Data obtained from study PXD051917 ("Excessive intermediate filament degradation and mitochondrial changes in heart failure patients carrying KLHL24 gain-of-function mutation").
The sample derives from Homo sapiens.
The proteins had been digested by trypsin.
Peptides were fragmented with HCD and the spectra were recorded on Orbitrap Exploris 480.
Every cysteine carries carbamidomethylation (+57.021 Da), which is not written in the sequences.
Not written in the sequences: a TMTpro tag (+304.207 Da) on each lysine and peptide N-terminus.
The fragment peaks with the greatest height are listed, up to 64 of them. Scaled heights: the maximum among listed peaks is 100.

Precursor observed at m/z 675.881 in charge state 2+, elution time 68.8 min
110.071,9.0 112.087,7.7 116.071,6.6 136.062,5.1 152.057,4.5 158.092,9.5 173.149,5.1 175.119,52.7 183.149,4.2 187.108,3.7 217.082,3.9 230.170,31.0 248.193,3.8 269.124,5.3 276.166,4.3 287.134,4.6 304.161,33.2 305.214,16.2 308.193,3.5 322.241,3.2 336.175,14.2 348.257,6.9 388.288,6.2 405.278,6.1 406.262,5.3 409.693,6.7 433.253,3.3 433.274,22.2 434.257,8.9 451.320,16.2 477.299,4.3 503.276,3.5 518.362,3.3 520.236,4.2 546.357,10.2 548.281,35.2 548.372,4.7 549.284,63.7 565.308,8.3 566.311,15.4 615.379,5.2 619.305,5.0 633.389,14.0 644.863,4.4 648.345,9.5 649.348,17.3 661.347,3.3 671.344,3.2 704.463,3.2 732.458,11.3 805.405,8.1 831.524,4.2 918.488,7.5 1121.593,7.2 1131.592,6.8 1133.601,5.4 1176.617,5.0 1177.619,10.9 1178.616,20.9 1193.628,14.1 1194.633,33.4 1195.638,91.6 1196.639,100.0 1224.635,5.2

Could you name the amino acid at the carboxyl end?
Residue: arginine (R).

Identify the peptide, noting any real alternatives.
QISVVSEER [99%]

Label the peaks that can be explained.
112.087: R-NH3 immonium
158.092: y(1)-NH3
175.119: y(1)
287.134: y(2)-NH3
304.161: y(2)
305.214: cleaved tag
405.278: a(1)
433.274: b(1)
518.362: a(2)
520.236: y(4)
546.357: b(2)
615.379: b(3)-H2O
619.305: y(5)
633.389: b(3)
704.463: a(4)
732.458: b(4)
805.405: y(7)
831.524: b(5)
918.488: y(8)